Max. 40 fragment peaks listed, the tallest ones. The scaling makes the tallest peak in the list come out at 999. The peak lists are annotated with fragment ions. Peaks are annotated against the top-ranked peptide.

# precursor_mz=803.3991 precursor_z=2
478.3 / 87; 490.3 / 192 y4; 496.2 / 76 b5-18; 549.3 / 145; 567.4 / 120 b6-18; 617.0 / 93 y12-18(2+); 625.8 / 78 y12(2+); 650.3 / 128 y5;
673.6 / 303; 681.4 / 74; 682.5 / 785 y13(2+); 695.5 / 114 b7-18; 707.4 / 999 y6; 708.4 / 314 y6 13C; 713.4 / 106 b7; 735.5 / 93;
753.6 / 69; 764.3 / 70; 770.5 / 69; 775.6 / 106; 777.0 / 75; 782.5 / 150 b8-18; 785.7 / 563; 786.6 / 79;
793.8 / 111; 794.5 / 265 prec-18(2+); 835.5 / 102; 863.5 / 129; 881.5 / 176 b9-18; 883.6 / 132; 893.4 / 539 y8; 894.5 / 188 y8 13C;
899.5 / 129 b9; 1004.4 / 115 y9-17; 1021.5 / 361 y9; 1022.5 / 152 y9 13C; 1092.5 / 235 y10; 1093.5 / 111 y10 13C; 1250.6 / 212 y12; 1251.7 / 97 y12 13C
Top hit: EILGTAQSVGC(cam)SVER
P(correct): 99%
Theoretical neutral mass: 1604.7828 Da | Error: +0.5 ppm | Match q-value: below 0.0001 | Order not shown by the fragments: E1-I2, G4-T5, S8-V9, S12-R15

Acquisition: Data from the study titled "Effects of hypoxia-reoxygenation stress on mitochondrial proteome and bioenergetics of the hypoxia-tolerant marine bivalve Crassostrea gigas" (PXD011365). Source organism: Magallana gigas. Conditions of this sample: material: gill mitochondria; extract: phosphoprotein-enriched mitochondrial proteins. The proteins underwent trypsin digestion. Expect fragment mass errors of up to 0.5 m/z.